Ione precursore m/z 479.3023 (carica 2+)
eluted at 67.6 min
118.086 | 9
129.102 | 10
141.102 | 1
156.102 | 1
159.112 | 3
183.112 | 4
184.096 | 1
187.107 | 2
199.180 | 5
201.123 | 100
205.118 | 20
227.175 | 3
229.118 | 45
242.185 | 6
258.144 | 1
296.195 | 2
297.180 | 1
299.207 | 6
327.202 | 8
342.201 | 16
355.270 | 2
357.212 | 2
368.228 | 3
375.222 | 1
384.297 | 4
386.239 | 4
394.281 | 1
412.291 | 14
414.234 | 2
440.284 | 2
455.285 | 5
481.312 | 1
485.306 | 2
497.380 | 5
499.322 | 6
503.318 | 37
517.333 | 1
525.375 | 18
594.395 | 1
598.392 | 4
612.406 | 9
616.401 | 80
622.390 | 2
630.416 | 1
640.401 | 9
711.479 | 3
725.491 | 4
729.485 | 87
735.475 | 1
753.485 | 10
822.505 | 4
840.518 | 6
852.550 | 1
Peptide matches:
#1 DLIIKGISV | 0.99
Modifications: none; Chemical formula: C44H80N10O13; Precursor error: -0.6 ppm; Taxon: Homo sapiens; Measured neutral mass: 956.590 Da
Annotated peaks: {"118.086": "y1+", "187.107": "y2-H2O+", "199.180": "int LI-CO", "201.123": "a2+", "205.118": "y2+", "227.175": "int LI", "229.118": "b2+", "242.185": "int IK", "258.144": "int GIS", "299.207": "int IKG", "342.201": "b3+", "355.270": "int IIK", "357.212": "y4-H2O+", "375.222": "y4+", "386.239": "int KGIS", "412.291": "int IIKG", "455.285": "b4+", "485.306": "y5-H2O+", "503.318": "y5+", "598.392": "y6-H2O+", "612.406": "a6+", "616.401": "y6+", "622.390": "b6-H2O+", "640.401": "b6+", "711.479": "y7-H2O+", "725.491": "a7+", "729.485": "y7+", "735.475": "b7-H2O+", "753.485": "b7+", "822.505": "b8-H2O+", "840.518": "b8+"}

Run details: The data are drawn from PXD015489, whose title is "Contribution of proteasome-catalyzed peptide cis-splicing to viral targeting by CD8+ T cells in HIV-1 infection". Organism(s): Homo sapiens. Experimental condition: strain: C8166; material: T cell line cells; treatment: HIV-1 IIIB infection; extract: HLA class I-bound peptides (W6/32 immunoprecipitation). The workflow contained no protease digestion step. Acquisition was done on Orbitrap Fusion Lumos.